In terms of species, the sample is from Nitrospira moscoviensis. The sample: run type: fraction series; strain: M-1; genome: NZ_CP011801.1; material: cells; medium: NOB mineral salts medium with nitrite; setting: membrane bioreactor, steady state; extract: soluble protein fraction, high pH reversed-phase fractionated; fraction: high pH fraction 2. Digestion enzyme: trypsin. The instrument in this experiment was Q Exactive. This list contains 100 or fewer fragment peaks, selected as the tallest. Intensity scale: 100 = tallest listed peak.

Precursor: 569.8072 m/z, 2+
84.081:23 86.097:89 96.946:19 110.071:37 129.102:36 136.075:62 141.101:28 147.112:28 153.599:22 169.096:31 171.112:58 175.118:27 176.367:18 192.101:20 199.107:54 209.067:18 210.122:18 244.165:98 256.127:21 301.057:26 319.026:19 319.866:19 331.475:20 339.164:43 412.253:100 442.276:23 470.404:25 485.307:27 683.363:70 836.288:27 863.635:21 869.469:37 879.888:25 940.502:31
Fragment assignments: y1 +K (147.112); y2 +P (244.165); y4 +PA (412.253); y7 +AAE (683.363); y9 +SV (869.469); y10 +A (940.502); b2 +TP (199.107); y1-H2O (129.102); b4-H2O (339.164); a2 (171.112); internal PA-CO (141.101); internal PA (169.096); internal PAS (256.127); imm(K-NH3) (84.081)
Peptide call: TPASVAAEPAPK
Match probability: 99%
Modifications: none; Formula: C50H83N13O17; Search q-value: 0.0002; Organism: Nitrospira moscoviensis; Neutral mass: 1137.600 Da; Residues the ladder does not order: T1-P2, S4-V5, A6-E8, P9-A10